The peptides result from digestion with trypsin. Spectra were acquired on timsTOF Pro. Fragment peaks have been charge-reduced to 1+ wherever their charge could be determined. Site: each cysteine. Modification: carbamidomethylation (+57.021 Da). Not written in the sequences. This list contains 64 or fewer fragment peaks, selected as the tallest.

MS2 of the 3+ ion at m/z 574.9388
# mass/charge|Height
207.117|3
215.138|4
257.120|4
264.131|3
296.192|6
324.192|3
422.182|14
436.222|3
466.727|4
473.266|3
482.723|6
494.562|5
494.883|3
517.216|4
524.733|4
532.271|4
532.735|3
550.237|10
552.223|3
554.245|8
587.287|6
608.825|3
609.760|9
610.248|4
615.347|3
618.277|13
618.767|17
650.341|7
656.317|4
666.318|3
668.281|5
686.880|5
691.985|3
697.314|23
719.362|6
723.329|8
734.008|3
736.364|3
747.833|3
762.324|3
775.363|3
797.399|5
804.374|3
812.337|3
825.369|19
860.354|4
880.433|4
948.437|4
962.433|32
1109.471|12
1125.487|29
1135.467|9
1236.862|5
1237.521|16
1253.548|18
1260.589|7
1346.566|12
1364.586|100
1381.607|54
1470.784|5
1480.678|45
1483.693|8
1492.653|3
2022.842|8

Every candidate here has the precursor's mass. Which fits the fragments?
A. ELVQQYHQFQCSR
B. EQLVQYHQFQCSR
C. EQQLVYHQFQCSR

Best fit: A
Number of matched b and y ions: 10 for A, 8 for B and 7 for C.

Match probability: 0.99
Explained peaks: a2+ = 215.138 | b3-H2O+ = 324.192 | y3+ = 422.182 | y4+ = 550.237 | y8-H2O++ = 554.245 | b9++ = 587.287 | y9-H2O++ = 618.277 | y9-NH3++ = 618.767 | y5+ = 697.314 | y6+ = 825.369 | b7-H2O+ = 880.433 | y7+ = 962.433 | y8+ = 1125.487 | y9+ = 1253.548 | y10-NH3+ = 1364.586 | y10+ = 1381.607 | y11+ = 1480.678